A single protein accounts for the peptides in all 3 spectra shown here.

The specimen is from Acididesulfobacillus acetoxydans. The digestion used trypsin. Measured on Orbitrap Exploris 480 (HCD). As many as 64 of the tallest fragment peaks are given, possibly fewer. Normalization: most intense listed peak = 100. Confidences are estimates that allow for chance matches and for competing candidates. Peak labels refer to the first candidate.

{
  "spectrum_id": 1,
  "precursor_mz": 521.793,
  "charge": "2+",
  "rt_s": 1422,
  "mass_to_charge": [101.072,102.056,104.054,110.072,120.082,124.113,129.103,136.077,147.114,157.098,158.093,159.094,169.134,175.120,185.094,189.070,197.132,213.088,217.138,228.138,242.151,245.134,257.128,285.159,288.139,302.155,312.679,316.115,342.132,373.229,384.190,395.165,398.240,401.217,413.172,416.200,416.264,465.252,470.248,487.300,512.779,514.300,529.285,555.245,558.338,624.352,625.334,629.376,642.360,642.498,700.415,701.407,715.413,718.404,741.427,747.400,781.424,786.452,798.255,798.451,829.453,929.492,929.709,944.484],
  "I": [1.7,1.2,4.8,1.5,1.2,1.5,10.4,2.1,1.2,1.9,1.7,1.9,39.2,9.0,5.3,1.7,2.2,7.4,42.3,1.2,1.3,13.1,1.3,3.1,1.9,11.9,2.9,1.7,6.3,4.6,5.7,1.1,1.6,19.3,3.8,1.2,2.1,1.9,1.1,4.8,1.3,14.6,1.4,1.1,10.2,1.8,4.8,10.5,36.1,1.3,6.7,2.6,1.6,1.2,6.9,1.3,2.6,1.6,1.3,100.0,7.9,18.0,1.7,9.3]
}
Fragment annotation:
m/z 101.072: Q immonium
m/z 102.056: E immonium
m/z 104.054: M immonium
m/z 129.103: internal GV-CO
m/z 157.098: internal GV
m/z 158.093: y1-NH3
m/z 175.120: y1
m/z 189.070: internal MG
m/z 217.138: a2
m/z 242.151: internal QL
m/z 245.134: b2
m/z 285.159: internal GVQ
m/z 288.139: internal MGV
m/z 302.155: b3
m/z 312.679: y5-H2O^2
m/z 384.190: y3-NH3
m/z 398.240: internal GVQL
m/z 416.200: internal MGVQ
m/z 465.252: y8^2
m/z 512.779: parent-H2O^2
m/z 514.300: y4
m/z 529.285: b5
m/z 624.352: b6-H2O
m/z 625.334: b6-NH3
m/z 642.360: b6
m/z 741.427: y6
m/z 781.424: y7-NH3
m/z 798.451: y7
m/z 929.492: y8
Peptide: LMGVQLPER
Confidence: 99%
Close rivals: none found

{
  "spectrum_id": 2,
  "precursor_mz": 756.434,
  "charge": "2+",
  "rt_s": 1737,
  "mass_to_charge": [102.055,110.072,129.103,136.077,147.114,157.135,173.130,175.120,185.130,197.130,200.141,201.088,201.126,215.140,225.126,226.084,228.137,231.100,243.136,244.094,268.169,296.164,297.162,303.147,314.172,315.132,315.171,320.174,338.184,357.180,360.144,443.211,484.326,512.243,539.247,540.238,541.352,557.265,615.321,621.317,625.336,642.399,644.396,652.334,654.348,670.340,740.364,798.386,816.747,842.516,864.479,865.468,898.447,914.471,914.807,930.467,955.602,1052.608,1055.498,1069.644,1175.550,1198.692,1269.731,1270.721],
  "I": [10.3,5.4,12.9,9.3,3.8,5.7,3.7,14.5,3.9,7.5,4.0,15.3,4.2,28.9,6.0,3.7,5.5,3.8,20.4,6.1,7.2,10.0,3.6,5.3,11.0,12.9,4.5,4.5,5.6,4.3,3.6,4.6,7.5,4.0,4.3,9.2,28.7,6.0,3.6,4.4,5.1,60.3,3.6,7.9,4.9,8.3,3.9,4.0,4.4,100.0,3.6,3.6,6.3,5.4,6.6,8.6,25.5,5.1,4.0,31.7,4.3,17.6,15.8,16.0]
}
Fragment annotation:
m/z 102.055: a1
m/z 157.135: internal LA-CO
m/z 173.130: internal LS-CO
m/z 175.120: y1
m/z 185.130: internal LA
m/z 197.130: internal PV
m/z 200.141: internal NL-CO
m/z 201.088: internal AE
m/z 201.126: internal LS
m/z 215.140: a2
m/z 225.126: b2-H2O
m/z 226.084: internal EN-H2O
m/z 228.137: internal NL
m/z 243.136: b2
m/z 244.094: internal EN
m/z 296.164: b3-H2O
m/z 314.172: b3
m/z 315.132: internal AEN
m/z 315.171: internal NLS
m/z 357.180: internal ENL
m/z 443.211: b4
m/z 484.326: y4
m/z 539.247: b5-H2O
m/z 540.238: b5-NH3
m/z 541.352: y5
m/z 557.265: b5
m/z 642.399: y6
m/z 652.334: b6-H2O
m/z 670.340: b6
m/z 740.364: b7-NH3
m/z 842.516: y8
m/z 955.602: y9
m/z 1052.608: y10-NH3
m/z 1069.644: y10
m/z 1198.692: y11
m/z 1269.731: y12
Peptide: ELAENLSITGPVLR
Confidence: 99%
Close rivals: none found

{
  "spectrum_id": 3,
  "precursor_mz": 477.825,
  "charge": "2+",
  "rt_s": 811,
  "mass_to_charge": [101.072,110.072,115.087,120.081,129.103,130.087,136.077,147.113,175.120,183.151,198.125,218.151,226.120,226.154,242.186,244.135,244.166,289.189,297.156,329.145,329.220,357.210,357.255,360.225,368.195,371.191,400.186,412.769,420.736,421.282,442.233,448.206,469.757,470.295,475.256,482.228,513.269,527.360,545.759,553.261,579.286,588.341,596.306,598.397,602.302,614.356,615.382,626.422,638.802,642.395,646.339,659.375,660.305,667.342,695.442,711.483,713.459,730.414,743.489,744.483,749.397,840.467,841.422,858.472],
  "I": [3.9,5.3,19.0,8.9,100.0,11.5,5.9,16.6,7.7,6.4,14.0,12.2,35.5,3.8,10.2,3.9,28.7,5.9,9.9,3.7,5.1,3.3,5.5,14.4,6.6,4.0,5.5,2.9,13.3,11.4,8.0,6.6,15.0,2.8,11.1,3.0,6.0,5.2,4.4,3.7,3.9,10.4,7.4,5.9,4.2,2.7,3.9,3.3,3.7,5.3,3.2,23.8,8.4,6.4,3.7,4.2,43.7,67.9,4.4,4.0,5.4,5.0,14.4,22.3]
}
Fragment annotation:
m/z 129.103: y1-H2O
m/z 130.087: y1-NH3
m/z 147.113: y1
m/z 242.186: b2
m/z 244.166: y2
m/z 329.220: b3
m/z 357.255: y3
m/z 412.769: y8-NH3^2
m/z 421.282: y8^2
m/z 527.360: y5
m/z 598.397: b6
m/z 626.422: y6
m/z 695.442: y7-H2O
m/z 711.483: b7
m/z 713.459: y7
Peptide: LKSVGILPK
Confidence: 99%
Close rivals: none found

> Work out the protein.
NADH-quinone oxidoreductase subunit D (nuoD, A0A8S0X0P8).

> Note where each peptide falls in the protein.
LMGVQLPER (87-95), LKSVGILPK (201-209), ELAENLSITGPVLR (210-223).

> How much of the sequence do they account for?
Covered residues: 32/367 (9%).